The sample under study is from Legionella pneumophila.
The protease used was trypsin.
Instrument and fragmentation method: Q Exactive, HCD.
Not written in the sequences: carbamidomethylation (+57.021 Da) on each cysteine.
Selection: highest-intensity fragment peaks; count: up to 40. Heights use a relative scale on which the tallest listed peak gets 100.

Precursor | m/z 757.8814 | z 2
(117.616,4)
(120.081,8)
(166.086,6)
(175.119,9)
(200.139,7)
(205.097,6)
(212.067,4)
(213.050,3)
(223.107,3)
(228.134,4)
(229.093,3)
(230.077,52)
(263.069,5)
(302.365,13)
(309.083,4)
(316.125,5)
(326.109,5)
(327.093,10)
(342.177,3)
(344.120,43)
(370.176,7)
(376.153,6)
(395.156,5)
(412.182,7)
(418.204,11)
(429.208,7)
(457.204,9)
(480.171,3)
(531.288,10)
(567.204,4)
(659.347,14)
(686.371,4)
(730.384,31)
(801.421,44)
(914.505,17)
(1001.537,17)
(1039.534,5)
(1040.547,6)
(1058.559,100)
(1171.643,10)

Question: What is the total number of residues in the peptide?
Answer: Its length is 14 residues.

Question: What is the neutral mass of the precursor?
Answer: 1513.748 Da, calculated as (m/z − 1.00728) × 2.

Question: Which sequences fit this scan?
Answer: DNNIGSLAAQINER
Confidence: high, 99%
Lower-ranked matches: none

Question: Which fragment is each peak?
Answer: 175.119 (y_1), 200.139 (int(NI-CO)), 212.067 (b_2-H2O), 213.050 (b_2-NH3), 228.134 (int(NI)), 229.093 (int(NN)), 230.077 (b_2), 316.125 (a_3), 326.109 (b_3-H2O), 327.093 (b_3-NH3), 342.177 (int(NNI)), 344.120 (b_3), 418.204 (y_3), 429.208 (a_4), 457.204 (b_4), 531.288 (y_4), 659.347 (y_5), 730.384 (y_6), 801.421 (y_7), 914.505 (y_8), 1001.537 (y_9), 1040.547 (y_10-H2O), 1058.559 (y_10), 1171.643 (y_11)

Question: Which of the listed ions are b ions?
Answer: b2, b3 and b4.

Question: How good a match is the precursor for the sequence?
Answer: Computed m/z 757.8815, giving -0.2 ppm error.